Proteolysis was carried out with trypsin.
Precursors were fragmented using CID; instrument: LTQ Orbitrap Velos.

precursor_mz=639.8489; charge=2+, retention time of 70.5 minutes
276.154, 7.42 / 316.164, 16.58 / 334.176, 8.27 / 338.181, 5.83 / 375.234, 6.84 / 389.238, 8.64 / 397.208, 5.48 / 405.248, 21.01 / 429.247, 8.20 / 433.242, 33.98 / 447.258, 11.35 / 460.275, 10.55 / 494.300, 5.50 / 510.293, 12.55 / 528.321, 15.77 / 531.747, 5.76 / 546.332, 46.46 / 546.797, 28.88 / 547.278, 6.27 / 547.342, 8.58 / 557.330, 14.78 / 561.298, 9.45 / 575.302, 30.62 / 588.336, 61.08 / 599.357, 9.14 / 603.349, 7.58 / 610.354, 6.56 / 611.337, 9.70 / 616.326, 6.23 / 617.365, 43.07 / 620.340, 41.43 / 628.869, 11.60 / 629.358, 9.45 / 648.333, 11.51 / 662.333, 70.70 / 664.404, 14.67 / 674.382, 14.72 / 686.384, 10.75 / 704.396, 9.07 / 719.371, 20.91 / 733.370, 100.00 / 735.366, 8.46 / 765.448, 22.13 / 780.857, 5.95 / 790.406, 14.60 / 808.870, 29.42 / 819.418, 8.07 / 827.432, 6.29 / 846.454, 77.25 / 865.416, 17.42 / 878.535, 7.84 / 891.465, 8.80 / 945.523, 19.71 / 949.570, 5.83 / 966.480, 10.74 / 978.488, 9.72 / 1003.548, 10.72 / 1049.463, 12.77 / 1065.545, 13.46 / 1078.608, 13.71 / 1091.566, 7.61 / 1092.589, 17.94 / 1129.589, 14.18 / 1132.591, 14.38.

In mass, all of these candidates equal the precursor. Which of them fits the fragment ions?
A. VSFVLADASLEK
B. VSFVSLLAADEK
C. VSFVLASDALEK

Final answer: C, VSFVLASDALEK. Counting the matched b and y ions gives 14 for A, 9 for B and 18 for C.

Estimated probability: 99%
Fragment assignments: y7+ 733.370, y8+ 846.454, y6+ 662.333, b5+ 546.332, b6+ 617.365, b4+ 433.242, y5+ 575.302, y10++ 546.797, a4+ 405.248, y9+ 945.523, y10+ 1092.589, b3-H2O+ 316.164, b5-H2O+ 528.321, b11+ 1132.591, SFVL internal 447.258, b7-H2O+ 686.384, b10+ 1003.548, y4+ 460.275, b6-H2O+ 599.357, b7+ 704.396, y3+ 389.238, b3+ 334.176, b8+ 819.418, y2+ 276.154